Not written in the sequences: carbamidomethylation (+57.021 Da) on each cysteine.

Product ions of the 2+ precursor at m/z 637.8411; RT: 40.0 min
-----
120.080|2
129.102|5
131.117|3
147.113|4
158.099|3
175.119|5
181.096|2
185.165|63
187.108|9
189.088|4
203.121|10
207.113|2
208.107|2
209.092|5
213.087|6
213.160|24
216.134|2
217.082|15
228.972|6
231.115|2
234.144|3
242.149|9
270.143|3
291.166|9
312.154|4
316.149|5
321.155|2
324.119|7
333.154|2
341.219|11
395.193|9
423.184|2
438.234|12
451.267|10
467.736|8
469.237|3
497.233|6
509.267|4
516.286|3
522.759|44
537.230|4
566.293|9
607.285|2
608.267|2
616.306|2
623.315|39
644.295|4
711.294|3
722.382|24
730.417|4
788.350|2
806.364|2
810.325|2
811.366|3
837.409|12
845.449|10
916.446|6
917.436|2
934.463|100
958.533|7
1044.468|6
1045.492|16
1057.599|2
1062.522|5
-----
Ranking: {"VIQPDVGGAFGSK": "very strong"}
Mods: none
Monoisotopic mass: 1273.6667 Da
Precursor error: +0.8 ppm
Intensity explained: 72%
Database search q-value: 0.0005
Observed mass: 1273.668 Da
Order not shown by the fragments: V1-I2
Annotated peaks: 934.463 y10 | 185.165 a2 | 522.759 y11-18^2+ | 623.315 y7 | 722.382 y8 | 213.160 b2 | 1045.492 y11-17 | 438.234 y4 | 837.409 y9 | 341.219 b3 | 291.166 y3 | 566.293 y6 | 242.149 internal-IQ | 467.736 y10^2+ | 916.446 y10-18 | 497.233 internal-PDVGGA | 213.087 internal-PD | 129.102 y1-18 | 1062.522 y11 | 312.154 internal-PDV | 509.267 y5 | 147.113 y1 | 234.144 y2 | 917.436 y10-17 | 120.080 Imm-F | 216.134 y2-18 | 333.154 internal-GGAF

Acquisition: Sample details: organism: Metallosphaera javensis and Candidatus Micrarchaeota ARM-1; material: whole cells; treatment: co-culture with symbiont ARM-1. Peptides were produced with trypsin as the protease. Fragmentation by HCD; spectra measured on Orbitrap Exploris 480.